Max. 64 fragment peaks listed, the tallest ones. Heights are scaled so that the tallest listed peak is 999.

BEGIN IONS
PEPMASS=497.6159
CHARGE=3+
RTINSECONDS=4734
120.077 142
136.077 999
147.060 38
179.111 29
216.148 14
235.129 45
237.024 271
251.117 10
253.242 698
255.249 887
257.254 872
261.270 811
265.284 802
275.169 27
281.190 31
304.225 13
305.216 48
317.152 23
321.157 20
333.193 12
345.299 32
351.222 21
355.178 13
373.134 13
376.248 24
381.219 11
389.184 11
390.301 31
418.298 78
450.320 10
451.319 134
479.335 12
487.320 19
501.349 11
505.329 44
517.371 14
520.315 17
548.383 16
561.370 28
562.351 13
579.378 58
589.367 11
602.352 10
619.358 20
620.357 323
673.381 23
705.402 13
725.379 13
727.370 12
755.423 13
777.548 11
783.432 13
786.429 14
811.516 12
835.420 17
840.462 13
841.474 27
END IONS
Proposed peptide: (tmtpro)-LSDYEQK(tmtpro)
Assignment confidence: 98%
Modified residues: a TMTpro tag on the N-terminus and a TMTpro tag on K7; Molecular formula: C54[13C]14H109N11[15N]4O21; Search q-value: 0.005
Explained peaks: 136.077 is imm Y | 620.357 is b3 | 451.319 is y1 | 418.298 is b1 | 579.378 is y2 | 305.216 is intact tag | 505.329 is b2 | 390.301 is a1 | 561.370 is y2-H2O | 487.320 is b2-H2O | 562.351 is y2-NH3 | 602.352 is b3-H2O

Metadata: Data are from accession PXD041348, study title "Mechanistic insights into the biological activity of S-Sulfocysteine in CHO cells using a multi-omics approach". The biological source of the sample is Cricetulus griseus. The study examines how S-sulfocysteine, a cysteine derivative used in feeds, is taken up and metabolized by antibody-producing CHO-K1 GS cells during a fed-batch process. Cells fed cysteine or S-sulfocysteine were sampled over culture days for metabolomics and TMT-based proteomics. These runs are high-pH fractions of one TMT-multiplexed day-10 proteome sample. Conditions of this sample: run type: fraction series; strain: CHO-K1 GS; material: cells; extract: tryptic peptides, high pH reversed-phase fraction; fraction: fraction 2. The enzyme used for digestion was trypsin. Analysis was carried out on timsTOF Pro.